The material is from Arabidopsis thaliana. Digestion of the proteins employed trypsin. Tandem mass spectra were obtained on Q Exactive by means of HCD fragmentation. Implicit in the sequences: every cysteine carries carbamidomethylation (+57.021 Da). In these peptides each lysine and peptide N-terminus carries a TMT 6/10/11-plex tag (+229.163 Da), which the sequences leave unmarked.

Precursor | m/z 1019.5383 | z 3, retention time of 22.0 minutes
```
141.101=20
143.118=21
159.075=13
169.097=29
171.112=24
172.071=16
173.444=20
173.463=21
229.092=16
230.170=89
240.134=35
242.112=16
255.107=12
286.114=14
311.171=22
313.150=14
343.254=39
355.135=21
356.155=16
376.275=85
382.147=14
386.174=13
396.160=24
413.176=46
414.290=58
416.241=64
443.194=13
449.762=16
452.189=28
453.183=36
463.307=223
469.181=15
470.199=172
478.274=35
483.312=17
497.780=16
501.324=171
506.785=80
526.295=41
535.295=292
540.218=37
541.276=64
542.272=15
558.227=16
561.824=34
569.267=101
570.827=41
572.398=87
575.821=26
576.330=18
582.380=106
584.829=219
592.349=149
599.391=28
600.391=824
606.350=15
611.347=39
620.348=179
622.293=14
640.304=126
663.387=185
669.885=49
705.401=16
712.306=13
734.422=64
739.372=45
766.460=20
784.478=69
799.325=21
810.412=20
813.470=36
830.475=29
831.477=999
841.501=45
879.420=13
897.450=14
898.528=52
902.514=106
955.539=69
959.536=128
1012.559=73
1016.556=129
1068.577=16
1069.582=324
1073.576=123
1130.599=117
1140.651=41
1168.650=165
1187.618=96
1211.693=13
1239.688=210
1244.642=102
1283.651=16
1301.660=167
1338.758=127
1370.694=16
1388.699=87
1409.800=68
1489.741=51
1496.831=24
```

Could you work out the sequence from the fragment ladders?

The neutral mass of the precursor (m/z 1019.5383, 3+) is 3055.593 Da.

y ladder as read from the C-terminus, with water plus a proton (19.018) as the base:
y1 376.275: +357.257 = K(+229.16)
y2 463.307: +87.032 = S
y3 592.349: +129.042 = E
y4 663.387: +71.038 = A
y5 734.422: +71.035 = A
y6 831.477: +97.055 = P
y7 902.514: +71.037 = A
y8 959.536: +57.022 = G
y9 1016.556: +57.020 = G
y10 1073.576: +57.020 = G
y11 1130.599: +57.023 = G
y12 1187.618: +57.019 = G
y13 1244.642: +57.024 = G
y14 1301.660: +57.018 = G
y15 1388.699: +87.039 = S
y16 1489.741: +101.042 = T
Remainder from the last y ion to MH+: 1566.86 = a gap that this step does not resolve

Reading from the N-terminal end, the b series starts at a proton (1.007):
b1 343.254: +342.247 = L/I with the terminal +229.16
b2 414.290: +71.036 = A
b3 501.324: +87.034 = S
b4 600.391: +99.067 = V
b6 784.478: +184.087 = perhaps P + S (order unknown)
b7 841.501: +57.023 = G
b? 955.539: +114.038 = a gap consistent with N, or G + G
b? 1012.559: +57.020 = G
b? 1069.582: +57.023 = G
b? 1168.650: +99.068 = V
b? 1239.688: +71.038 = A
b? 1338.758: +99.070 = V
b? 1409.800: +71.042 = A
b? 1496.831: +87.031 = S

b 1496.831 plus y 1489.741 differs from the neutral mass plus two protons by 71.04 = A

Result: LASV(184.087 Da)G(114.038 Da)GGVAVASATSGGGGGGGAPAAESK, incomplete where a mass is shown. Each L may be isoleucine.

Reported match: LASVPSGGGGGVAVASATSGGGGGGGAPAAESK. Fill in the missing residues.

Gap 184.087 -> PS (184.085)
Gap 114.038 -> GG (114.043)
Whole peptide: calculated 3055.594 Da, measured 3055.593.

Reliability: almost certain, 99%
Ions assigned: [(141.101, "int(AP-CO)"), (143.118, "int(VA-CO)"), (159.075, "int(AS)"), (169.097, "int(AP)"), (171.112, "int(VA)"), (172.071, "int(GGG)"), (229.092, "int(GGGG)"), (230.170, "cleaved tag"), (240.134, "int(APA)"), (242.112, "int(PSG)"), (311.171, "int(APAA)"), (343.254, "b1"), (356.155, "int(PSGGG)"), (376.275, "y1"), (413.176, "int(PSGGGG)"), (414.290, "b2"), (416.241, "y6²⁺"), (463.307, "y2"), (483.312, "b3-H2O"), (501.324, "b3"), (572.398, "a4"), (582.380, "b4-H2O"), (592.349, "y3"), (600.391, "b4"), (663.387, "y4"), (734.422, "y5"), (766.460, "b6-H2O"), (784.478, "b6"), (813.470, "y6-H2O"), (831.477, "y6"), (841.501, "b7"), (902.514, "y7"), (955.539, "b9"), (959.536, "y8"), (1012.559, "b10"), (1016.556, "y9"), (1069.582, "b11"), (1073.576, "y10"), (1130.599, "y11"), (1140.651, "a12"), (1168.650, "b12"), (1187.618, "y12"), (1211.693, "a13"), (1239.688, "b13"), (1244.642, "y13"), (1283.651, "y14-H2O"), (1301.660, "y14"), (1338.758, "b14"), (1370.694, "y15-H2O"), (1388.699, "y15"), (1409.800, "b15"), (1489.741, "y16"), (1496.831, "b16")]